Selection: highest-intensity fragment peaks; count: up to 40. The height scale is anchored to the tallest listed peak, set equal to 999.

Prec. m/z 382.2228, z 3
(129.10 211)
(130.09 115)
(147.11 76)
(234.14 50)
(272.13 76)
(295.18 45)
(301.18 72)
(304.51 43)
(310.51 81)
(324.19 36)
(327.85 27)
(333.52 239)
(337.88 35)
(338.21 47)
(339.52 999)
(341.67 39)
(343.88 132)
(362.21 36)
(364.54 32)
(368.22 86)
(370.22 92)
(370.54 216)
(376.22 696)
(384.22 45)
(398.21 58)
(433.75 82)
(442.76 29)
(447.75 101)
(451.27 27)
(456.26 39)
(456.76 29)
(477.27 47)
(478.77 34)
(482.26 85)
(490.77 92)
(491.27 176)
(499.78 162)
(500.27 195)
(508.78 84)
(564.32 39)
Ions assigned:
147.11 → y1 +K
234.14 → y2 +S
343.88 → y8+++
272.13 → b2 +DR
456.26 → b7++
499.78 → b8++ +S
129.10 → y1-H2O
130.09 → y1-NH3
341.67 → b5-NH3++
398.21 → b6-NH3++
447.75 → b7-NH3++
490.77 → b8-H2O++
491.27 → b8-NH3++
376.22 → prec-H2O+++
First choice: DRRDRLVSK (90%)
Modifications: none
Chemical formula: C46H85N19O15
Calculated monoisotopic mass: 1143.6473 Da
Share of listed intensity explained: 42%
Cleavages seen: 4 of 8
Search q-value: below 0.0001
Source protein: Xaa-Pro aminopeptidase 3 (LOC113494580, A0A7E5VKQ5)
Protein positions: 78-86
Taxon: Trichoplusia ni
Measured neutral mass: 1143.647 Da
Order not fixed by the main ion series: R3-V7

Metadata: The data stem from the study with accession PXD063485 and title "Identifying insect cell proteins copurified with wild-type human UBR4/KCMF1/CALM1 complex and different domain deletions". The sample derives from Trichoplusia ni. The sample: strain: High Five cells; material: purified recombinant human UBR4/KCMF1/CALM1 complex with copurified insect proteins; extract: HisTrap affinity and size-exclusion purification. The sample was digested using trypsin. Instrument: Orbitrap Exploris 480, HCD.